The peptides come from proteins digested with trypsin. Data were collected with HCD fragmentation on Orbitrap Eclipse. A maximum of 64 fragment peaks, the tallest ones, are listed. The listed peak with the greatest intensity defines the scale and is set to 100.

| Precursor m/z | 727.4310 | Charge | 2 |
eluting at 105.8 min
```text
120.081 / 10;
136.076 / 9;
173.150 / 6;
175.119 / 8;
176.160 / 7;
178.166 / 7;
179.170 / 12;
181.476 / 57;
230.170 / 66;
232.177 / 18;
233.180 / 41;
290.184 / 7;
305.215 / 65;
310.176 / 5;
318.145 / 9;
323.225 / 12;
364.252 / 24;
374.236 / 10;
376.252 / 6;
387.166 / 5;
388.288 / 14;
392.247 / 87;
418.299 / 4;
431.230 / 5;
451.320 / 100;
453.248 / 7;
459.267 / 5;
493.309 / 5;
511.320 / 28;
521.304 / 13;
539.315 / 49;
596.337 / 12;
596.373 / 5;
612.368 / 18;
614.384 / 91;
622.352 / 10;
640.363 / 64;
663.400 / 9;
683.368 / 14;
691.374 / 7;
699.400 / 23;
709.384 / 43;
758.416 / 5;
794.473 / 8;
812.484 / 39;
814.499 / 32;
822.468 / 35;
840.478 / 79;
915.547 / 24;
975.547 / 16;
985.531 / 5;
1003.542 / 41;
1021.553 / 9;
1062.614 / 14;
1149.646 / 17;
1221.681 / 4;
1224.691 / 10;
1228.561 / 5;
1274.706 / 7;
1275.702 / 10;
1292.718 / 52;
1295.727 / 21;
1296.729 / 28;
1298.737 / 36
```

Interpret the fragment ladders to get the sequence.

Taking the precursor at m/z 727.4310 with its charge of 2+, we get a neutral mass of 1452.847 Da.

From a start of water plus a proton (19.018), the y ions read from the C-terminal end:
y1 451.320: +432.302 = K(+304.21)
y2 614.384: +163.064 = Y
y4 814.499: +200.115 = maybe L/I + S, or T + V; order not shown
y5 915.547: +101.048 = T
y6 1062.614: +147.067 = F
Delta (MH+ - last y): 391.24 = S with the terminal +304.21

b-ion ladder, read starting at the N-terminus, from a single proton (1.007):
b1 392.247: +391.240 = S with the terminal +304.21
b2 539.315: +147.068 = F
b3 640.363: +101.048 = T
b5 840.478: +200.115 = maybe L/I + S, or T + V; order not shown
b6 1003.542: +163.064 = Y
Subtract the last b ion from the whole peptide (MH+, less water): 432.30 = K(+304.21)

What the steps support is [+304.2071]-SFT<gap 200.115>YK[+304.2071]; they leave the rest open.

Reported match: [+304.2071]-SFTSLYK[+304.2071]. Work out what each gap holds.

SL weighs 200.116, for the gap of 200.115.
Calculated mass 1452.847 Da; observed 1452.847 Da.

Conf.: 98%
Ions assigned: F immonium at 120.081, Y immonium at 136.076, tag ion at 305.215, a1 at 364.252, b1 at 392.247, y1 at 451.320, a2 at 511.320, b2-H2O at 521.304, b2 at 539.315, y2-H2O at 596.373, a3 at 612.368, y2 at 614.384, b3-H2O at 622.352, b3 at 640.363, b4-H2O at 709.384, a5 at 812.484, y4 at 814.499, b5-H2O at 822.468, b5 at 840.478, y5 at 915.547, a6 at 975.547, b6-H2O at 985.531, b6 at 1003.542, y6 at 1062.614